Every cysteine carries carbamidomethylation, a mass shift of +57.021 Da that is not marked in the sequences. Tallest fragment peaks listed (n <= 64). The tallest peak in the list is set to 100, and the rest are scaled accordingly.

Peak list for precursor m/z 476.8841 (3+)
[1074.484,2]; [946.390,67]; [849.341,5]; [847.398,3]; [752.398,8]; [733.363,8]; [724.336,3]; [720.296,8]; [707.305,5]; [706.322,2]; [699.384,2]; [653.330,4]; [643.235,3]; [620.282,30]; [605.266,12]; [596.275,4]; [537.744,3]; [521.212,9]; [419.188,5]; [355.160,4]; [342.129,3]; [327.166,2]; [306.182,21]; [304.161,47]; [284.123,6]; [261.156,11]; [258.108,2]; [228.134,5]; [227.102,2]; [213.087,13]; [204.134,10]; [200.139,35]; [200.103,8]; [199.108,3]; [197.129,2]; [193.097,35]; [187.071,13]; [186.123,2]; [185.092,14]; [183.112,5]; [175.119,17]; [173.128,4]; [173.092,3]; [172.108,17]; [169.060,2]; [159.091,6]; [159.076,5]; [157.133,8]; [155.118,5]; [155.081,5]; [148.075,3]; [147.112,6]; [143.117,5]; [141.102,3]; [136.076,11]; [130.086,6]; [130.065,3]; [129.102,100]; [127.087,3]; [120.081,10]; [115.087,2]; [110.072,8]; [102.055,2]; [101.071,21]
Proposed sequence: PDAAKPEDWDER
Posterior probability: 0.99
Modified residues: none; Calculated monoisotopic mass: 1427.6317 Da; Matched intensity: 33%; Backbone bonds with an ion: 10 of 11; Species: Mus musculus; Order taken from the database: P1-D2
What each peak is:
102.055,imm E
159.091,imm W
175.119,y(1)
185.092,a(2)
213.087,b(2)
258.108,internal DAA
284.123,b(3)
304.161,y(2)
327.166,a(4)
342.129,internal PED
355.160,b(4)
419.188,y(3)
537.744,y(8)++
605.266,y(4)
643.235,internal PEDWD
720.296,y(5)
849.341,y(6)
946.390,y(7)
1074.484,y(8)

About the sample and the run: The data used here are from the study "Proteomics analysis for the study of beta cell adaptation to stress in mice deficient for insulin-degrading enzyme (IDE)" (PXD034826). Species of origin: Mus musculus. The sample: strain: NOD; material: pancreatic islets. Protease for the digest: trypsin. Instrument: timsTOF. Multiply charged fragments may be listed at their singly charged m/z, since the data were charge-deconvoluted.